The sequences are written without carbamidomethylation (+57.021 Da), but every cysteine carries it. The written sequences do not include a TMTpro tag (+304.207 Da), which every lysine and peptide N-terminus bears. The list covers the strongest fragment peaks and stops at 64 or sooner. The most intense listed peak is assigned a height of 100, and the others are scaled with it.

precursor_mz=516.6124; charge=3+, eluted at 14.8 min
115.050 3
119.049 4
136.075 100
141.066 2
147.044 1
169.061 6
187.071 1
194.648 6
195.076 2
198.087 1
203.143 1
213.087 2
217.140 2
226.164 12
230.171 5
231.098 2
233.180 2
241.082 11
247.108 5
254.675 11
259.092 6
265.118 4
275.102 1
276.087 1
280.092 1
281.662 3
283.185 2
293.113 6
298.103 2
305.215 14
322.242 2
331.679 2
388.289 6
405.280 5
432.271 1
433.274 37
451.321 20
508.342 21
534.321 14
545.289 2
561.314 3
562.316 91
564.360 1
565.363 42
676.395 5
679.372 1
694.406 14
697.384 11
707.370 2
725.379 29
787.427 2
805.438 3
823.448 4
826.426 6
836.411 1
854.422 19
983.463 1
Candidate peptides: {"QEYEEGGK": 0.99}
Intensity explained: 90%
Stretches of unproven order: none
Assigned peaks: 451.32 y1+, 226.16 y1++, 508.34 y2+, 254.68 y2++, 565.36 y3+, 283.19 y3++, 694.41 y4+, 823.45 y5+, 433.27 b1+, 562.32 b2+, 725.38 b3+, 854.42 b4+, 983.46 b5+, 676.40 y4-H2O+, 805.44 y5-H2O+, 545.29 b2-NH3+, 707.37 b3-H2O+, 836.41 b4-H2O+, 405.28 a1+, 534.32 a2+, 697.38 a3+, 826.43 a4+, 115.05 int(GG), 169.06 int(EG-H2O), 187.07 int(EG), 231.10 int(EE-CO), 241.08 int(EE-H2O), 259.09 int(EE), 265.12 int(EY-CO), 275.10 int(EY-H2O), 293.11 int(EY), 136.08 imm(Y), 305.22 cleaved tag

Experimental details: The sample originates from Homo sapiens. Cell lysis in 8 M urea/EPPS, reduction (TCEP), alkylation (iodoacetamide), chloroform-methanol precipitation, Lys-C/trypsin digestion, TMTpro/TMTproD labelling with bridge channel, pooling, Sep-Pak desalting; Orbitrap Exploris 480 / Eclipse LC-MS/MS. Sample conditions: material: cells. The protease used was trypsin. MS2 fragmentation method: HCD.